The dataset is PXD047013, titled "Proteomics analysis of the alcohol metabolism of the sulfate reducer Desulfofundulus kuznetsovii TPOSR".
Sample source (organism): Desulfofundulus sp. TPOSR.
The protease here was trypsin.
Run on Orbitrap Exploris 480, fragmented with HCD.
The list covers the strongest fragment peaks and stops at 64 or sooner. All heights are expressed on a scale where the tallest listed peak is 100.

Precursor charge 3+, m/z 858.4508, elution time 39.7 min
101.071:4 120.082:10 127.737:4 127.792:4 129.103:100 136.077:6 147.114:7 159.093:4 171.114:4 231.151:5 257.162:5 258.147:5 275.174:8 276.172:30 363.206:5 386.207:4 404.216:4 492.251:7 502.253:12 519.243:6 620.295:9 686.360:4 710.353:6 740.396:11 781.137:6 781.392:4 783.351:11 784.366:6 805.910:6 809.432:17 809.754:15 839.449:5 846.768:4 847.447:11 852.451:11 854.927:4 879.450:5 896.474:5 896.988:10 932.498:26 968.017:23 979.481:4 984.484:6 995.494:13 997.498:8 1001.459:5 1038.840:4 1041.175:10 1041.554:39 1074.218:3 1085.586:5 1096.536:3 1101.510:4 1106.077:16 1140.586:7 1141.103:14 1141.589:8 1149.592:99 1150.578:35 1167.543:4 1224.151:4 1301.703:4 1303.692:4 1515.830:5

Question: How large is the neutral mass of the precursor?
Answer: Computed: 2572.331 Da. Method: (m/z − 1.00728) × 3.

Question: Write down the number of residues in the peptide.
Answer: Its length is 22 residues.

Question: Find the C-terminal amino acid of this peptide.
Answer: K = lysine.

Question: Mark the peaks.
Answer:
* 147.114 = y1
* 275.174 = y2
* 404.216 = y3
* 519.243 = y4
* 620.295 = y5
* 783.351 = y6
* 997.498 = y8
* 740.396 = y12^2
* 847.447 = y14^2
* 896.988 = y15^2
* 932.498 = y16^2
* 968.017 = y17^2
* 1041.554 = y18^2
* 1106.077 = y19^2
* 1149.592 = y20^2
* 809.432 = y21^3
* 276.172 = b2
* 363.206 = b3
* 492.251 = b4
* 710.353 = b6
* 781.392 = b7
* 839.449 = b15^2
* 1085.586 = b19^2
* 129.103 = y1-H2O
* 257.162 = y2-H2O
* 258.147 = y2-NH3
* 386.207 = y3-H2O
* 979.481 = y8-H2O
* 1140.586 = y20-H2O^2
* 1141.103 = b20-H2O^2
* 1141.589 = b20-NH3^2
* 852.451 = p-H2O^3
* 171.114 = int. AV
* 101.071 = imm. Q
* 120.082 = imm. F
* 136.077 = imm. Y

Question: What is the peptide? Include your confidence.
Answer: FKSEFAAVVDRVQVTIYTDEQK
Confidence in the match: 99%